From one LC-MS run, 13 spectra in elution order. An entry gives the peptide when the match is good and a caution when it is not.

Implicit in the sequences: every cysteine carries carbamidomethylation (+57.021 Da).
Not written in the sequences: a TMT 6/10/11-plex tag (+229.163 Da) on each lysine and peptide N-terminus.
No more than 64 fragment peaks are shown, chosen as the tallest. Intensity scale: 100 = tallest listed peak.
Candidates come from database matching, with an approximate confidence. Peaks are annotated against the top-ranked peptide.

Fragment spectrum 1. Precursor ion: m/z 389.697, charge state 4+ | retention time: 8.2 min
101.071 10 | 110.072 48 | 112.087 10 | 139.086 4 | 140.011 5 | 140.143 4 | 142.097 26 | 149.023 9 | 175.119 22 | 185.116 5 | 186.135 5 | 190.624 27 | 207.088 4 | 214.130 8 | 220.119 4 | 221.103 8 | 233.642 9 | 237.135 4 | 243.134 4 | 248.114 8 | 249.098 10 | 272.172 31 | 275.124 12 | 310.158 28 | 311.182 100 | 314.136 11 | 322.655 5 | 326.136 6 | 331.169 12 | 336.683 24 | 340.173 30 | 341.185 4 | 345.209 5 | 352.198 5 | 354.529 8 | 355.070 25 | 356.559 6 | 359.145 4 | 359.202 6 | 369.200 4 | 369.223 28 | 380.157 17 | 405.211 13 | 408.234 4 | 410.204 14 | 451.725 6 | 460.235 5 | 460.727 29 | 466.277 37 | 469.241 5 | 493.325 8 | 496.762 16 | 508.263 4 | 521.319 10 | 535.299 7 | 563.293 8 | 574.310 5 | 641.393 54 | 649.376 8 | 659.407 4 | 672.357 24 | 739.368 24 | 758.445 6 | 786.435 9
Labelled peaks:
mz,ion
112.087,imm(R-NH3)
175.119,y1
185.116,y3++
233.642,y4++
272.172,y2
352.198,y3-NH3
369.223,y3
466.277,y4
563.293,y5-H2O
Candidate: WRECNDPPPR
Assignment confidence: strong, 90%
PTMs: only the fixed ones
Neutral mass: 1554.759 Da
Order taken from the database: W1-D6

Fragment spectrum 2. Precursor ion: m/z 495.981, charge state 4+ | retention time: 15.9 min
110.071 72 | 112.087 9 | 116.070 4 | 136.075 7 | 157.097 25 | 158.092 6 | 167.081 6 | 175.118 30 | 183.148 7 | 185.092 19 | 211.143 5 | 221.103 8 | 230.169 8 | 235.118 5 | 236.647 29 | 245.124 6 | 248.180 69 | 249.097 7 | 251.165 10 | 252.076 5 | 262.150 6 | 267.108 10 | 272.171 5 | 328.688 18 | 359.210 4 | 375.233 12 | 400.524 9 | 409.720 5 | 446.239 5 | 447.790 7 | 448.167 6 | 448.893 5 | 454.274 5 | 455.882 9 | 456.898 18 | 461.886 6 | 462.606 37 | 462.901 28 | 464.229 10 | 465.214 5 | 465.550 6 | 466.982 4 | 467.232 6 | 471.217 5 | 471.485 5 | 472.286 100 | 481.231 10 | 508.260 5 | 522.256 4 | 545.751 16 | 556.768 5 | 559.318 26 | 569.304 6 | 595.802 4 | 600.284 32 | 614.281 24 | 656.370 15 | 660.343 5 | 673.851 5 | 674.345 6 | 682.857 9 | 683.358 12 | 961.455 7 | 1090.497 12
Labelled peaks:
mz,ion
110.071,imm(H)
112.087,imm(R-NH3)
157.097,internal PS-CO
158.092,y1-NH3
167.081,internal PS-H2O
175.118,y1
183.148,internal PL-CO
185.092,internal PS
211.143,internal PL
230.169,intact tag
235.118,internal PH
236.647,y4++
245.124,y2-NH3
249.097,internal EH-H2O
262.150,y2
267.108,internal EH
328.688,y6++
375.233,y3
454.274,y4-H2O
471.485,parent-H3PO4++++
472.286,y4
481.231,b7-H3PO4++
545.751,b8-H3PO4++
559.318,y5
614.281,b9-H3PO4++
656.370,y6
961.455,b7-H3PO4
1090.497,b8-H3PO4
Candidate: DS(ph)PTPHDEHPSPLSR
Assignment confidence: moderate, 65%
Other possibilities: DSPT(ph)PHDEHPSPLSR (very weak, 35%)
Same sequence; the site is what is uncertain.
Neutral mass: 1979.895 Da

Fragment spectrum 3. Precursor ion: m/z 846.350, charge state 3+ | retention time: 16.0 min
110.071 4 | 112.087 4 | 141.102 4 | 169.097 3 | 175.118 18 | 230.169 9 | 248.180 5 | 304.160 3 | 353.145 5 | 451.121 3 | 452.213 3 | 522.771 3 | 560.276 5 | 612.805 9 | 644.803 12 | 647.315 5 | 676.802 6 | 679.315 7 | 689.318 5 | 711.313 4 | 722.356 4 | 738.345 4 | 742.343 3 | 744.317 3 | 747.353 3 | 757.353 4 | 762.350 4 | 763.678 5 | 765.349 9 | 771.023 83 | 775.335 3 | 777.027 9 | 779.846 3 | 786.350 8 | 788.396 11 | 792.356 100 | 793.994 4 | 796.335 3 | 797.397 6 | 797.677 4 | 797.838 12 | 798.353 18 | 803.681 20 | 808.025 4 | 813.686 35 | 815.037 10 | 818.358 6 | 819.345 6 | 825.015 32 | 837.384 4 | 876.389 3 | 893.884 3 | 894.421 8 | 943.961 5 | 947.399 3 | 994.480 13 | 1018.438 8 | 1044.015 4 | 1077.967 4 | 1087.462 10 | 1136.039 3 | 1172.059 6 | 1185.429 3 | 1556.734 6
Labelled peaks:
mz,ion
112.087,imm(R-NH3)
175.118,y1
230.169,intact tag
304.160,y2
560.276,y4
676.802,b9++
689.318,y5
711.313,b10-H3PO4++
744.317,y12-H3PO4++
813.686,parent-H3PO4+++
818.358,y6
825.015,parent-CH4SO+++
893.884,y15-H3PO4++
947.399,y7
1018.438,y8
1087.462,y9-H3PO4
1185.429,y9
Candidate: M(ox)EM(ox)AVEREDS(ph)AEEEQQER
Assignment confidence: very strong, 99%
PTMs: oxidation on M1, oxidation on M3 and phosphorylation on S10
Neutral mass: 2536.028 Da
Order taken from the database: M1-D9

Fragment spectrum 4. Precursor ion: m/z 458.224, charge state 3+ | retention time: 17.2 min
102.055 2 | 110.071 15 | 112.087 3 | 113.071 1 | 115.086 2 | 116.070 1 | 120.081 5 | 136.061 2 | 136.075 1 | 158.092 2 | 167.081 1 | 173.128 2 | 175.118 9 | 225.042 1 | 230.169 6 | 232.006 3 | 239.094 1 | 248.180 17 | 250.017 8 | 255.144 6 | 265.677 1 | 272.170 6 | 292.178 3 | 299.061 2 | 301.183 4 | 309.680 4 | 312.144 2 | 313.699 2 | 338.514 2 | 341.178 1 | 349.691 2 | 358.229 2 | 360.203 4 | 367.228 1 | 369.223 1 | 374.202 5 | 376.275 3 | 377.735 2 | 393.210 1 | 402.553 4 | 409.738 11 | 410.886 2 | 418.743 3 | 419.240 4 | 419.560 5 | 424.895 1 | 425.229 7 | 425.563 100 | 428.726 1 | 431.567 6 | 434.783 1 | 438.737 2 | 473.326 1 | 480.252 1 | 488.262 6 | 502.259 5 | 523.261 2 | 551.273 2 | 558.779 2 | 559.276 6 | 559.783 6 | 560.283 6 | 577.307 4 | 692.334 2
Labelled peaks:
mz,ion
112.087,imm(R-NH3)
120.081,imm(F)
158.092,y1-NH3
175.118,y1
230.169,intact tag
255.144,y2-NH3
272.170,y2
292.178,b4-H3PO4++
349.691,b5-H3PO4++
358.229,b2
419.240,y3
425.563,parent-H3PO4+++
428.726,b7-H3PO4++
502.259,b8-H3PO4++
560.283,y5-NH3
577.307,y5
692.334,y6
Candidate: GAS(ph)RDGTFPR
Assignment confidence: very strong, 99%
PTMs: phosphorylation on S3
Neutral mass: 1371.650 Da
Order taken from the database: G1-A2, S3-R4, G6-T7

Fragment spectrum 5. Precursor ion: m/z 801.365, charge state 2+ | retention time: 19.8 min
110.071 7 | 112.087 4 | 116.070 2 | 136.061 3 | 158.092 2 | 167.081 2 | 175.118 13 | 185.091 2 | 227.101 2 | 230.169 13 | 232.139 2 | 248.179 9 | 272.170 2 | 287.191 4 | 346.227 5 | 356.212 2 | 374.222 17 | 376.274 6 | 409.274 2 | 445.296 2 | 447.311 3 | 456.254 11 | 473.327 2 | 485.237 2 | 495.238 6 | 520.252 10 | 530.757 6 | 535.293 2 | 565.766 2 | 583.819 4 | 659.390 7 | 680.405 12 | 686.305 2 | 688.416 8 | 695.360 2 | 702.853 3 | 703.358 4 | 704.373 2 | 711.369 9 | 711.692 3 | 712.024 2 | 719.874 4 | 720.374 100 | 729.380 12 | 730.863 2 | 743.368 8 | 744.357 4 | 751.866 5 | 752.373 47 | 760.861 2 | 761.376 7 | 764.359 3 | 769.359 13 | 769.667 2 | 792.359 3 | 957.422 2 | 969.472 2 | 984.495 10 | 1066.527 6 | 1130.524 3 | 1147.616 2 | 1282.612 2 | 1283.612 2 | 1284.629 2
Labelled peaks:
mz,ion
112.087,imm(R-NH3)
158.092,y1-NH3
175.118,y1
230.169,intact tag
287.191,b1
346.227,a2
356.212,b2-H2O
374.222,b2
456.254,y4-CH4SO
520.252,y4
565.766,y10-H3PO4++
752.373,parent-H3PO4++
792.359,parent-H2O++
984.495,b8-H3PO4
1130.524,y10-H3PO4
Candidate: GSPPPSYS(ph)PTM(ox)R
Assignment confidence: moderate, 75%
Other possibilities: GSPPPS(ph)YSPTM(ox)R (very weak, 10%)
Same sequence; the site is what is uncertain.
Neutral mass: 1600.715 Da

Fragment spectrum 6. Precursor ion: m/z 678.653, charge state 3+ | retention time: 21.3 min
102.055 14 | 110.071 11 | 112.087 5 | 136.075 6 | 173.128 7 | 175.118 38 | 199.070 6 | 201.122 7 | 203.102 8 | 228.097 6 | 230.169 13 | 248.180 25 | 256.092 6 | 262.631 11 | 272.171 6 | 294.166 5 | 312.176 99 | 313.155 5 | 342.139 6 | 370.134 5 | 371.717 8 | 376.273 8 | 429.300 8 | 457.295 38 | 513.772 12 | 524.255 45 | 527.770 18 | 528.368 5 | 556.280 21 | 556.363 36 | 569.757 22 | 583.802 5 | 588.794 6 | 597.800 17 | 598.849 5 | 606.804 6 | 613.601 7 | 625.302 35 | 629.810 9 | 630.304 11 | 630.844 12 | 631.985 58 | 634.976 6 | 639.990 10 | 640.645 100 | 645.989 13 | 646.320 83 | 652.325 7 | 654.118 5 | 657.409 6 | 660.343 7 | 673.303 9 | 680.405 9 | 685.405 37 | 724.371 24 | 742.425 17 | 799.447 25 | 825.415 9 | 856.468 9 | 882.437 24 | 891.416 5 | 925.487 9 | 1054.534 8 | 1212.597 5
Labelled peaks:
mz,ion
102.055,imm(E)
110.071,imm(H)
112.087,imm(R-NH3)
173.128,internal TV-CO
175.118,y1
201.122,internal TV
230.169,intact tag
262.631,y4++
294.166,y2-H2O
312.176,y2
313.155,y5++
429.300,a3
457.295,b3
524.255,y4
528.368,a4
556.363,b4
625.302,y5
645.989,parent-H3PO4+++
657.409,a5
685.405,b5
724.371,y6
742.425,b6
799.447,b7
825.415,y7
856.468,b8
882.437,y8
925.487,b9-H3PO4
1054.534,b10-H3PO4
1212.597,b12-H3PO4
Candidate: AGVVEGGGS(ph)EGTVTPDHR
Assignment confidence: very strong, 99%
PTMs: phosphorylation on S9
Neutral mass: 2032.937 Da
Order taken from the database: A1-V3, S9-E10, P15-D16

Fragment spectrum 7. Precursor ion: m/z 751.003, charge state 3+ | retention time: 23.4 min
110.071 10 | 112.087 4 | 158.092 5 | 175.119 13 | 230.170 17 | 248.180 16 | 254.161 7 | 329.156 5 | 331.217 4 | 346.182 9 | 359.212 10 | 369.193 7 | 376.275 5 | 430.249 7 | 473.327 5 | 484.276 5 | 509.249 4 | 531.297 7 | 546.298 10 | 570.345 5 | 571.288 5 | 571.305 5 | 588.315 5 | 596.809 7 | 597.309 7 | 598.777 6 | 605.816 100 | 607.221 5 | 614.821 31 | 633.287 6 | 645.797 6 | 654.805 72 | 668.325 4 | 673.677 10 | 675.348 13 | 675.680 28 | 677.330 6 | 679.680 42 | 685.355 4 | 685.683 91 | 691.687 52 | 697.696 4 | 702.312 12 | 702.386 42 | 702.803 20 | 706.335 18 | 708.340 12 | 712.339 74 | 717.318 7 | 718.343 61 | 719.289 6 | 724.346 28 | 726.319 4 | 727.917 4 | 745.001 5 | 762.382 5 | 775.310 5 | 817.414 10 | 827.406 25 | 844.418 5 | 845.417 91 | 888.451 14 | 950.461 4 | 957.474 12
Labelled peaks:
mz,ion
112.087,imm(R-NH3)
158.092,y1-NH3
175.119,y1
230.170,intact tag
254.161,internal PR
329.156,y4-NH3
331.217,a1
346.182,y4
359.212,b1
430.249,b2
531.297,b3
546.298,y6
588.315,b4
598.777,b9++
605.816,y13-H3PO4++
607.221,internal PRS(ph)AD
633.287,b10-H3PO4++
645.797,y13-H2O++
654.805,y13++
675.348,b5
685.355,y8-NH3
702.386,y8
718.343,parent-H3PO4+++
726.319,b12-H3PO4++
745.001,parent-H2O+++
762.382,b6
775.310,b12++
817.414,y9
845.417,b7-H3PO4
888.451,y10
957.474,y11-H3PO4
Candidate: EATGSST(ph)PRS(ph)ADGVSLGGGR
Assignment confidence: very strong, 99%
PTMs: phosphorylation on T7 and phosphorylation on S10
Neutral mass: 2249.987 Da
Order taken from the database: P8-R9, G13-V14, S15-L16

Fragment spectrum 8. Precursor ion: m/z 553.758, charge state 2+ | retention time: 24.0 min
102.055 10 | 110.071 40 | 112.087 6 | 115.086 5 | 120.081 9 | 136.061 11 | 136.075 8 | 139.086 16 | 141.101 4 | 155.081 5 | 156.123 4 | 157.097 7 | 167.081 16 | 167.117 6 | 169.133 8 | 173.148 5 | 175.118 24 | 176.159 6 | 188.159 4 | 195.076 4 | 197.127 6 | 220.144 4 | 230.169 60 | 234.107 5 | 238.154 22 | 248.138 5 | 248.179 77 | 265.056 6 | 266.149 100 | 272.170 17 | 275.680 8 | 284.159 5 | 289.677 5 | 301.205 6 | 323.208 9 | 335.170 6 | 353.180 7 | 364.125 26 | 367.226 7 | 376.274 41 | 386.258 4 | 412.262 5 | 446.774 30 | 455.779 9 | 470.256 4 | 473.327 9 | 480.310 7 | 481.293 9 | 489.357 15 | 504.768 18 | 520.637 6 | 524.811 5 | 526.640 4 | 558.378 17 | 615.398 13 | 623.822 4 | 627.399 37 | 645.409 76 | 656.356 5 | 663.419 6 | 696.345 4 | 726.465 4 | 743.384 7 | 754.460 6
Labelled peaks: no ion series assigned
Candidate: unassigned
Neutral mass: 1105.501 Da

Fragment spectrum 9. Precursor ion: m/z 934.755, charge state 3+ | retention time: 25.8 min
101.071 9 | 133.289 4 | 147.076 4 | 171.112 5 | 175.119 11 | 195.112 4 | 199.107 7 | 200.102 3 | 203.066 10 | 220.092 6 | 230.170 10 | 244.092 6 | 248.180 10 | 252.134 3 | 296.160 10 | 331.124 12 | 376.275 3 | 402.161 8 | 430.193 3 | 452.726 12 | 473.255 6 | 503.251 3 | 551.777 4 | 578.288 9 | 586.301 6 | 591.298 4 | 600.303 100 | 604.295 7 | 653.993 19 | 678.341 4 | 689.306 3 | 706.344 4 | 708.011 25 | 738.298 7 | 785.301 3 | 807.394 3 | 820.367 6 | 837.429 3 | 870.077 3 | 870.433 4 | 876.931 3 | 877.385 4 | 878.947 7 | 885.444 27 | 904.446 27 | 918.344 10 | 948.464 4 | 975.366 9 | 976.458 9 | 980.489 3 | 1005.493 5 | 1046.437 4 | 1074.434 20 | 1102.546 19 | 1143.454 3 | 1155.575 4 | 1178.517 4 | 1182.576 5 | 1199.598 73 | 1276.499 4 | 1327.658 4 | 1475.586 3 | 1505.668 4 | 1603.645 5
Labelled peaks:
mz,ion
101.071,imm(Q)
171.112,internal PT-CO
175.119,y1
195.112,internal PP
199.107,internal PT
200.102,internal QA
203.066,internal SD
230.170,intact tag
244.092,internal DQ
296.160,internal PPT
331.124,internal SDQ
402.161,internal SDQA
430.193,internal VSDQ
452.726,y8++
473.255,b3-H3PO4
503.251,y9++
551.777,y10++
578.288,y5
591.298,y11-H2O++
600.303,y11++
604.295,b4-H3PO4
706.344,y6
785.301,b5-H2O
807.394,y7
820.367,b6-H3PO4
877.385,b7-H3PO4
904.446,y8
918.344,b6
975.366,b7
976.458,b8-H3PO4
1005.493,y9
1046.437,a8
1074.434,b8
1102.546,y10
1143.454,b9-H2O
1178.517,b10-H3PO4
1182.576,y11-NH3
1199.598,y11
1276.499,b10
1327.658,y12
1475.586,b12
1505.668,b13-H3PO4
1603.645,b13
Candidate: SSS(ph)MTDGVSDQAQPPTPTQSSQTR
Assignment confidence: weak, 40%
Other possibilities: SS(ph)SMTDGVSDQAQPPTPTQSSQTR (very weak, 30%); S(ph)SSMTDGVSDQAQPPTPTQSSQTR (very weak, 25%)
Same sequence; the site is what is uncertain.
Neutral mass: 2801.243 Da

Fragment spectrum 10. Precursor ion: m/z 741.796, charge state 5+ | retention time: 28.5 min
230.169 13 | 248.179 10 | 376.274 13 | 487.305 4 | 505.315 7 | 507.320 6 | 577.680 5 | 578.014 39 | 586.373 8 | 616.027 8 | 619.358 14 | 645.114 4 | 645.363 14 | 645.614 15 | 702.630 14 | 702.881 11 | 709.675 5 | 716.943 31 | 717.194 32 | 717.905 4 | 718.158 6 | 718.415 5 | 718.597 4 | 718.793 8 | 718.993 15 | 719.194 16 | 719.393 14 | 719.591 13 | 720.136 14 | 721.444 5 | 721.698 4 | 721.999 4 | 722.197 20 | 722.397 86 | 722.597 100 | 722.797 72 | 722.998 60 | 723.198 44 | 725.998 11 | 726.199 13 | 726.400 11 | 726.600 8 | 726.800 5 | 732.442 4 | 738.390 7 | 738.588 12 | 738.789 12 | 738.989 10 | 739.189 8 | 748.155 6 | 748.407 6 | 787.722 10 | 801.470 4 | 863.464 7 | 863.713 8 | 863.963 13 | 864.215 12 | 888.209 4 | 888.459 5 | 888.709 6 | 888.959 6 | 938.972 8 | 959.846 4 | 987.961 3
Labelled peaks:
mz,ion
230.169,intact tag
376.274,y1
487.305,y2-H2O
505.315,y2
507.320,b7+++
577.680,b9+++
619.358,y3
722.197,parent-H3PO4^5
732.442,y4
738.390,parent-NH3^5
738.588,parent-NH3^5 13C
738.789,parent-NH3^5 13C2
738.989,parent-NH3^5 13C3
801.470,y5-H3PO4
938.972,y12-H3PO4++
987.961,y12++
Candidate: KQGNIYKPNNKEMDNDS(ph)INEK
Assignment confidence: strong, 90%
PTMs: phosphorylation on S17
Neutral mass: 3703.944 Da
Order taken from the database: K1-K7, P8-N9, N10-S17

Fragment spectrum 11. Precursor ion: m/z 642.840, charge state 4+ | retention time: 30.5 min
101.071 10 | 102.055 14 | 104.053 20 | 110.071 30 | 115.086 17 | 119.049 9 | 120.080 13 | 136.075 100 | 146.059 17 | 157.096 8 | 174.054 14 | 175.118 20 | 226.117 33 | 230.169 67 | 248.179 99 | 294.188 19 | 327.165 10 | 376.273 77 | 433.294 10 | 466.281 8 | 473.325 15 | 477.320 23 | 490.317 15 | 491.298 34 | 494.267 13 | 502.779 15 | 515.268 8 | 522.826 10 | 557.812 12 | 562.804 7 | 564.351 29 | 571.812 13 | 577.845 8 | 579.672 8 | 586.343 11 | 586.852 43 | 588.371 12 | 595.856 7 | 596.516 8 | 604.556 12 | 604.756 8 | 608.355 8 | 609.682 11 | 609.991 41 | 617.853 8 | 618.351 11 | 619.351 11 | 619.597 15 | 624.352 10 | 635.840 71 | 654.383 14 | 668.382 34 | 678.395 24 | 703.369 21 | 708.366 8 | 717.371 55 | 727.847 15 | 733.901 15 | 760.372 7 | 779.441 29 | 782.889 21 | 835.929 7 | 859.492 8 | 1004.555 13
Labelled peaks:
mz,ion
101.071,imm(Q)
104.053,imm(M)
136.075,imm(Y)
226.117,internal PQ
230.169,intact tag
327.165,internal PQT
376.273,y1
466.281,b5-H3PO4++
477.320,y2
494.267,y7-NH3++
502.779,y7++
515.268,b5++
522.826,b6-H3PO4++
562.804,b6-H2O++
564.351,y3
571.812,b6++
586.852,b7-H3PO4++
635.840,b7++
668.382,b8-H3PO4++
678.395,y4
708.366,b8-H2O++
717.371,b8++
733.901,b9-H3PO4++
779.441,y5
782.889,b9++
1004.555,y7
Candidate: KSSS(ph)TIQYMPQTNSTK
Assignment confidence: very weak, 35%
Other possibilities: KSS(ph)STIQYMPQTNSTK (very weak, 35%); KS(ph)SSTIQYMPQTNSTK (very weak, 15%); KSSST(ph)IQYMPQTNSTK (very weak, 10%)
Same sequence; the site is what is uncertain.
Neutral mass: 2567.331 Da

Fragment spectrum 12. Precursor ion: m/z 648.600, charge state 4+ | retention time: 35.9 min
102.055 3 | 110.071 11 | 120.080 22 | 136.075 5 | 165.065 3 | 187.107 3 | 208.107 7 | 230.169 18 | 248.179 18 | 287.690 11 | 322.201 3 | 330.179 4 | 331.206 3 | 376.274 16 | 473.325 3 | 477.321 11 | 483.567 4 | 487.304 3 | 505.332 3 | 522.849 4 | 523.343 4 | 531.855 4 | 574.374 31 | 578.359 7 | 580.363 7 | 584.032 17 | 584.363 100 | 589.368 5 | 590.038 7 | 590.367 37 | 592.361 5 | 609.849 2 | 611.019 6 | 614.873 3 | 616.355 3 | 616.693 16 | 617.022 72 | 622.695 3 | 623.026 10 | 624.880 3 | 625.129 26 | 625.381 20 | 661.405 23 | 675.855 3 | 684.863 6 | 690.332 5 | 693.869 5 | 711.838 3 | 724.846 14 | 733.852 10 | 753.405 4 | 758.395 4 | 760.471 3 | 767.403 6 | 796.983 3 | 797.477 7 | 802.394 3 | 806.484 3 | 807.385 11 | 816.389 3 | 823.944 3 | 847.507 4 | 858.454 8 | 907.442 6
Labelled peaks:
mz,ion
102.055,imm(E)
120.080,imm(F)
230.169,intact tag
287.690,y3++
322.201,y4-H2O++
331.206,y4++
376.274,y1
477.321,y2
574.374,y3
661.405,y4
693.869,b10-H3PO4++
733.852,b10-H2O++
753.405,y13-H3PO4++
760.471,y5
767.403,b11-H3PO4++
802.394,y13++
807.385,b11-H2O++
816.389,b11++
823.944,b12-H3PO4++
847.507,y6
907.442,b13-H2O++
Candidate: KQGSEGGNTS(ph)FLSVSPTK
Assignment confidence: weak, 50%
Other possibilities: KQGSEGGNT(ph)SFLSVSPTK (very weak, 30%); KQGS(ph)EGGNTSFLSVSPTK (very weak, 20%)
Same sequence; the site is what is uncertain.
Neutral mass: 2590.371 Da

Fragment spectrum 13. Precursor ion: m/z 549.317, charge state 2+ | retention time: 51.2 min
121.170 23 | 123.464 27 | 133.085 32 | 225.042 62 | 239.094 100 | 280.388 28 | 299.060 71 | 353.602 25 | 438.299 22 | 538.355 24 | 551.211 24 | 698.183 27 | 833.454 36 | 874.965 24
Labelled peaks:
mz,ion
538.355,y4
Candidate: NESLLHR
Assignment confidence: weak, 60%
Neutral mass: 1096.619 Da

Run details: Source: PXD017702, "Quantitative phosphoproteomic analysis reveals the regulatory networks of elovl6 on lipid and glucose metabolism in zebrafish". The specimen is from Danio rerio. Sample conditions: material: liver; extract: IMAC phosphopeptide enrichment; tmt mix: wild type and elovl6 knockout livers. Digestion: trypsin. Run on Q Exactive Plus, fragmented with HCD.